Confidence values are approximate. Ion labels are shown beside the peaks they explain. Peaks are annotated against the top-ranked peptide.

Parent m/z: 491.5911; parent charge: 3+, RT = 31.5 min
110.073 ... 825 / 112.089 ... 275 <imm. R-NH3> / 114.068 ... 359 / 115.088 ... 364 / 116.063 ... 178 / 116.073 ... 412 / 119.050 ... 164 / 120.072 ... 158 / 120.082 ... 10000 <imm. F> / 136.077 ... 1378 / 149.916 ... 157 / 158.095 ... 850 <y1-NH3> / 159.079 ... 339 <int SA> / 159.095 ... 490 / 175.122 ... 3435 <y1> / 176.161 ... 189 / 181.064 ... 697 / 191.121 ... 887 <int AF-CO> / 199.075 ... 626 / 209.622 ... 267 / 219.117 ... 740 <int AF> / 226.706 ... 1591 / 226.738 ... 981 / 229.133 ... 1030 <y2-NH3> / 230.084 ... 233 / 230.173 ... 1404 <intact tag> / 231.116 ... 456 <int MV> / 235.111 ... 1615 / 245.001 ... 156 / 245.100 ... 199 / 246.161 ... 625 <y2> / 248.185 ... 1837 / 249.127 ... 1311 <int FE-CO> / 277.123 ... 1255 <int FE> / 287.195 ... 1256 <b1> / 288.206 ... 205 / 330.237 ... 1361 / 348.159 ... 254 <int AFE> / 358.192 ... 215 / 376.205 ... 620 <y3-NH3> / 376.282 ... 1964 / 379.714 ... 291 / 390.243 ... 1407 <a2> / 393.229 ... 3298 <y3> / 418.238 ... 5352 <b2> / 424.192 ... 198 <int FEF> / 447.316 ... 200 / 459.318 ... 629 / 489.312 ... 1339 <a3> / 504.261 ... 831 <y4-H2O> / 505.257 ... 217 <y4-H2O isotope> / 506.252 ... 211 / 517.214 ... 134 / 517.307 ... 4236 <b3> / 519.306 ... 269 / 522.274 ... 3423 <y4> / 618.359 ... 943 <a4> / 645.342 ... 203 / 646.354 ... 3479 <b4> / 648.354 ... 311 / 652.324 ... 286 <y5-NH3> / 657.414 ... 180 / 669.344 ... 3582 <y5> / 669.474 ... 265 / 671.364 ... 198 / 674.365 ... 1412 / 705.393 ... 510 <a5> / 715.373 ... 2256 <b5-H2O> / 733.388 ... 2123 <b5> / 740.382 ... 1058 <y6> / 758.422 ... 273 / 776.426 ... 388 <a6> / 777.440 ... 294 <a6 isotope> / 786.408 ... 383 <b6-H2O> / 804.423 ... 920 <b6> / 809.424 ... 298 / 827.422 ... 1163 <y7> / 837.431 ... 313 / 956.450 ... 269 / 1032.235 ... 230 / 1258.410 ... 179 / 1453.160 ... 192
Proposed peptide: (+229.16)-GMVESAFEFAR
Confidence in the match: 0.99
PTMs: a TMT 6/10/11-plex tag on the N-terminus; Backbone bonds with an ion: 10 of 10; Measured neutral mass: 1471.751 Da; Order not fixed by the main ion series: none

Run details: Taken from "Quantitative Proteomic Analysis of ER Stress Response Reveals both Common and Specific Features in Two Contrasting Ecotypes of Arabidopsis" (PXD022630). Sampled organism(s): Arabidopsis thaliana. The digesting enzyme was trypsin. Acquisition: HCD on Q Exactive.